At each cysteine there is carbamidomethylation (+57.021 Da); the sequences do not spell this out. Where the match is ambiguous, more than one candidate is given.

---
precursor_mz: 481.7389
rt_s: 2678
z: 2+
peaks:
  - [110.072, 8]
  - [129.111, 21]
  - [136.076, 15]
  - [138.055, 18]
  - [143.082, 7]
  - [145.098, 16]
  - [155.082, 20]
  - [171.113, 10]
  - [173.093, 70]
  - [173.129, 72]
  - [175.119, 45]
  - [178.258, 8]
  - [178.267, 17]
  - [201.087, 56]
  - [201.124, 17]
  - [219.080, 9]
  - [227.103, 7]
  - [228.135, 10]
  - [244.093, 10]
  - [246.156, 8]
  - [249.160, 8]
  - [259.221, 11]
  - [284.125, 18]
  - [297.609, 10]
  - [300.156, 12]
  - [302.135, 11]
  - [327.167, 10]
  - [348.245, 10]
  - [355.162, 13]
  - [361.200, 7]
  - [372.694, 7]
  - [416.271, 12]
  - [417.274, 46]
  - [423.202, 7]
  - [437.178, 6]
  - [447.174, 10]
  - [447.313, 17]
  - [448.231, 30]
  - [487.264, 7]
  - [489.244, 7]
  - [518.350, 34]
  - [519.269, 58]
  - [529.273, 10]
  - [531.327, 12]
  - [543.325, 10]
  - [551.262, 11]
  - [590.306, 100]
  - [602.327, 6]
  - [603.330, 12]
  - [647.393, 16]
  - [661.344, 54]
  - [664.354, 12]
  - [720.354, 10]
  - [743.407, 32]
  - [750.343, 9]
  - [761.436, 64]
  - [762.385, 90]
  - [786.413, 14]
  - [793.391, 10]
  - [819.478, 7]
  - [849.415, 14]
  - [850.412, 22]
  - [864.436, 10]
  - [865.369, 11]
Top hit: AETAAASWR
Probability: 99%
Modifications: none | Elemental formula: C41H63N13O14 | Error: +1.6 ppm | Bond coverage: 7 of 8 | Protein match: Histidinol dehydrogenase (hisD, Q2KCN8) | Measured neutral mass: 961.463 Da | Order not shown by the fragments: A1-E2
Identified fragments: 143.082 is int AA; 173.093 is a2; 175.119 is y1; 201.087 is b2; 284.125 is b3-H2O; 302.135 is b3; 355.162 is b4-H2O; 361.200 is y2; 372.694 is y7-H2O 2+; 448.231 is y3; 519.269 is y4; 590.306 is y5; 661.344 is y6; 762.385 is y7

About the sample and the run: The sample is from Rhizobium etli CFN 42. The sample: strain: CFN42; material: free-living cells; setting: free-living culture; time: 6 h growth; medium: minimal medium with ammonium chloride and succinate. Cleaved with trypsin. Acquired on LTQ with HCD.